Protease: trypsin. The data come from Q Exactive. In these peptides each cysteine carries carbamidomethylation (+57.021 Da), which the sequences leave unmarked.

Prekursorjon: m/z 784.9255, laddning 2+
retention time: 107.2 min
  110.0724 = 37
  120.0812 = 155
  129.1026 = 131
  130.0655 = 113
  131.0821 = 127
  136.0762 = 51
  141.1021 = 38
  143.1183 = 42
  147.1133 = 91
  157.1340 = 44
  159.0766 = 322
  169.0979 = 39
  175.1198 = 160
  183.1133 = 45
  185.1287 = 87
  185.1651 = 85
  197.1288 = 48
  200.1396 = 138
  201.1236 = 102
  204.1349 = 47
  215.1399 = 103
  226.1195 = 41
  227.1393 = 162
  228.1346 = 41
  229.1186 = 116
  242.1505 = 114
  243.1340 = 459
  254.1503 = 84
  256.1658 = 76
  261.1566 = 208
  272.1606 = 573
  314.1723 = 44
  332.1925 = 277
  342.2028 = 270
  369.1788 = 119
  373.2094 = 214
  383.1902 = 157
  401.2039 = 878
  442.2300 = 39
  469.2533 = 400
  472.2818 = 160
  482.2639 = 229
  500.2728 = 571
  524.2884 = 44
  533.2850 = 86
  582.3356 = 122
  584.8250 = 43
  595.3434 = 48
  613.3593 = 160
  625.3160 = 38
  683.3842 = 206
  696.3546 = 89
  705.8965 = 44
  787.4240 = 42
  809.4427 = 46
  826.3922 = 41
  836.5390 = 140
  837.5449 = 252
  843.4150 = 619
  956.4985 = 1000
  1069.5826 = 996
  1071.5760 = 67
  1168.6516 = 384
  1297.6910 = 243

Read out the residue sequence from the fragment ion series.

Given a precursor m/z of 784.9255 and a charge of 2+, the neutral mass equals 1567.836 Da.

y ladder as read from the C-terminus, with water plus a proton (19.018) as the base:
y1 147.1133: +128.0955 = K
y2 204.1349: +57.0216 = G
y3 261.1566: +57.0217 = G
y4 332.1925: +71.0359 = A
y5 469.2533: +137.0608 = H
y6 582.3356: +113.0823 = L/I
y7 683.3842: +101.0486 = T
y8 843.4150: +160.0308 = C(+57.02)
y9 956.4985: +113.0835 = L/I
y10 1069.5826: +113.0841 = L/I
y11 1168.6516: +99.0690 = V
y12 1297.6910: +129.0394 = E
Subtracting the last y ion from MH+: 271.15 = an unread stretch

b series from the N-terminal end, starting value H+ (1.007):
b2 159.0766: +158.0693 = a gap that fits A + S, or G + T (order open)
b3 272.1606: +113.0840 = L/I
b4 401.2039: +129.0433 = E
b5 500.2728: +99.0689 = V
b6 613.3593: +113.0865 = L/I

Result: [158.0693]LEVLLCTLHAGGK, incomplete where a mass is shown. I and L are not distinguished.

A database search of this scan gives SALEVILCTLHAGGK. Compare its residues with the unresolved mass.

158.0693 = SA (calculated 158.069)
Its calculated mass is 1567.839 Da, and the precursor gives 1567.836.

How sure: confident, 99%
Assignments:
m/z 110.0724: imm(H)
m/z 129.1026: y1-H2O
m/z 131.0821: a2
m/z 147.1133: y1
m/z 157.1340: internal AL-CO
m/z 159.0766: b2
m/z 185.1287: internal AL
m/z 197.1288: internal TL-H2O
m/z 201.1236: internal EV-CO
m/z 204.1349: y2
m/z 215.1399: internal TL
m/z 229.1186: internal EV
m/z 243.1340: internal LE
m/z 254.1503: b3-H2O
m/z 261.1566: y3
m/z 272.1606: b3
m/z 314.1723: internal ALE
m/z 332.1925: y4
m/z 342.2028: internal LEV
m/z 373.2094: a4
m/z 383.1902: b4-H2O
m/z 401.2039: b4
m/z 469.2533: y5
m/z 482.2639: b5-H2O
m/z 500.2728: b5
m/z 582.3356: y6
m/z 584.8250: y11^2+
m/z 595.3434: b6-H2O
m/z 613.3593: b6
m/z 683.3842: y7
m/z 705.8965: y13^2+
m/z 826.3922: y8-NH3
m/z 843.4150: y8
m/z 956.4985: y9
m/z 1069.5826: y10
m/z 1168.6516: y11
m/z 1297.6910: y12